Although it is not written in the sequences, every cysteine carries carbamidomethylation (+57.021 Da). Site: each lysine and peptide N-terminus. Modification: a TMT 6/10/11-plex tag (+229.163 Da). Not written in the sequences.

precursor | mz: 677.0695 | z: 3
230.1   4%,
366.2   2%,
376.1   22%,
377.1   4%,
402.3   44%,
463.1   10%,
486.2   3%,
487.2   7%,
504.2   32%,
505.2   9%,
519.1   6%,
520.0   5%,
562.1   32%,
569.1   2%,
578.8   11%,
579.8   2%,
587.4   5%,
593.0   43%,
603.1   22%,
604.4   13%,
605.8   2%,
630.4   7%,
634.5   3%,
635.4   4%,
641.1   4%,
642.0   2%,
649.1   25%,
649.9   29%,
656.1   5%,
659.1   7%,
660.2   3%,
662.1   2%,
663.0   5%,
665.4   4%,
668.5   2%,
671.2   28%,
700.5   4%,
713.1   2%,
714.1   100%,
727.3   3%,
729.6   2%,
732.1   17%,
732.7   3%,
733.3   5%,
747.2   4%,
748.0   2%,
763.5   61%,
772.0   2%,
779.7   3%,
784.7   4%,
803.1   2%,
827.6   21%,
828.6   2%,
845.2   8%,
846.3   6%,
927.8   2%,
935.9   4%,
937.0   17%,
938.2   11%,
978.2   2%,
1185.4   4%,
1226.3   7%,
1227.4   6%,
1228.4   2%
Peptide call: KTDSFFLEVQK [99%]
Calculated mass: 2028.1864 Da
Precursor error: +0.1 ppm
Bond coverage: 8 of 10
Protein match: Zinc finger ZZ-type and EF-hand domain-containing protein 1 (Zzef1, Q5SSH7)
Residues whose order the peaks leave open: T2-D3, S4-F5
What each peak is: 376.1: y_1+ | 377.1: y_1+ 13C | 402.3: b_3++ | 486.2: y_2-H2O+ | 487.2: y_2-NH3+ | 504.2: y_2+ | 505.2: y_2+ 13C | 519.1: b_5++ | 587.4: b_1+ | 593.0: b_6++ | 603.1: y_3+ | 649.1: b_7++ | 714.1: b_8++ | 732.1: y_4+ | 763.5: b_9++ | 803.1: b_3+ | 827.6: b_10++ | 845.2: y_5+ | 1226.3: y_8+ | 1227.4: y_8+ 13C

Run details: The material is from Mus musculus. The digestion used trypsin. Fragmentation was done with CID. MS2 resolution: low (0.5 m/z tolerance).